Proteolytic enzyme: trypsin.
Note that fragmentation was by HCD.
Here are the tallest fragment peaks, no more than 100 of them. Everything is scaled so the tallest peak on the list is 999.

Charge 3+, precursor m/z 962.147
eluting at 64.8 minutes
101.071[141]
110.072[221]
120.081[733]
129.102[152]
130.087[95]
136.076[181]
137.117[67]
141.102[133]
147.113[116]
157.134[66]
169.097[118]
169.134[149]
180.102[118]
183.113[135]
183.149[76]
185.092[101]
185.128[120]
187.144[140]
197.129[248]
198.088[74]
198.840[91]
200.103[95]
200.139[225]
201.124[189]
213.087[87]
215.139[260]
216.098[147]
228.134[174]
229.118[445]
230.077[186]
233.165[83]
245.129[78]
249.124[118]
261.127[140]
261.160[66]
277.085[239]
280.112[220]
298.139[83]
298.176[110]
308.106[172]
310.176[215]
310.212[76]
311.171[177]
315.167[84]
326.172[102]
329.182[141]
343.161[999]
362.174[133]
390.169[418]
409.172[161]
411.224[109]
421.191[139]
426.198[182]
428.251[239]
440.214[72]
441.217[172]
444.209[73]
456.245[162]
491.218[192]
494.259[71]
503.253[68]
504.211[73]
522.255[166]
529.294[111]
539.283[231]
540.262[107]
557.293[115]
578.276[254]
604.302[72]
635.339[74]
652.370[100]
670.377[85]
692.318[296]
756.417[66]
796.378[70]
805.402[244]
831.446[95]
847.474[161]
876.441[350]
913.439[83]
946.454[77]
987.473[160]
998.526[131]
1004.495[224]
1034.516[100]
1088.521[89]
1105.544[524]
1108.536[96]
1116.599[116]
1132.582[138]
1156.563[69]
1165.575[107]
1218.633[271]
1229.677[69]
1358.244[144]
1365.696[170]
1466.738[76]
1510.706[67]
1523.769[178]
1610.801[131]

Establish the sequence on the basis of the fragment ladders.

Precursor m/z = 962.147, charge = 3+, neutral mass = 2883.419 Da.

From a start of water plus a proton (19.018), the y ions read from the C-terminal end:
y1 147.113: +128.095 = K
y2 310.176: +163.063 = Y
y3 441.217: +131.041 = M
y4 578.276: +137.059 = H
y5 692.318: +114.042 = N
y6 805.402: +113.084 = L/I
y7 876.441: +71.039 = A
y8 1004.495: +128.054 = Q
y9 1105.544: +101.049 = T
y10 1218.633: +113.089 = L/I
y11 1365.696: +147.063 = F
y12 1466.738: +101.042 = T
y13 1523.769: +57.031 = G
y14 1610.801: +87.032 = S
MH+ - last y ion: 1273.63 = an open gap

b-ion ladder, read starting at the N-terminus, from a single proton (1.007):
b2 229.118: +228.111 = a gap (could be D + L/I, or E + V, or M + P, in either order)
b3 343.161: +114.043 = N
b4 456.245: +113.084 = L/I
b5 557.293: +101.048 = T
b6 670.377: +113.084 = L/I
b8 946.454: +276.077 = a gap (could be E + M(+15.99), in either order)

Joining the ladders at b 946.454 and y 1610.801: 328.18 = an open gap

That gives <gap 228.111>NLTL<gap 276.077><gap 328.18>SGTFLTQALNHMYK; these steps do not settle the rest. Any L could be I.

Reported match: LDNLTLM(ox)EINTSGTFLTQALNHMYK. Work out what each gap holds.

228.111 = LD (calculated 228.111)
276.077 = M(ox)E (calculated 276.078)
328.18 = INT (calculated 328.175)
The peptide's calculated mass is 2883.415 Da.

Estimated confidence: almost certain, 99%
Peaks accounted for: 101.071 imm Q; 110.072 imm H; 120.081 imm F; 129.102 y1-18; 130.087 y1-17; 136.076 imm Y; 147.113 y1; 157.134 AL-28 internal; 185.128 AL internal; 187.144 LT-28 internal; 197.129 LT-18 internal; 198.088 NT-18 internal; 200.103 QA internal; 200.139 NL-28 internal; 201.124 a2; 215.139 LT internal; 216.098 NT internal; 228.134 NL internal; 229.118 b2; 230.077 DN internal; 233.165 FL-28 internal; 249.124 TF internal; 261.127 LM(ox) internal; 261.160 FL internal; 277.085 M(ox)E internal; 310.176 y2; 311.171 NLT-18 internal; 315.167 a3; 329.182 NLT internal; 343.161 b3; 362.174 TLM(ox) internal; 390.169 LM(ox)E internal; 428.251 a4; 441.217 y3; 444.209 DNLT internal; 456.245 b4; 491.218 TLM(ox)E internal; 503.253 LM(ox)EI internal; 504.211 M(ox)EIN internal; 539.283 b5-18; 540.262 b5-17; 557.293 b5; 578.276 y4; 652.370 b6-18; 670.377 b6; 692.318 y5; 805.402 y6; 876.441 y7; 946.454 b8; 987.473 y8-17; 1004.495 y8; 1034.516 y18(2+); 1088.521 y9-17; 1105.544 y9; 1156.563 b10-17; 1218.633 y10; 1365.696 y11; 1466.738 y12; 1523.769 y13; 1610.801 y14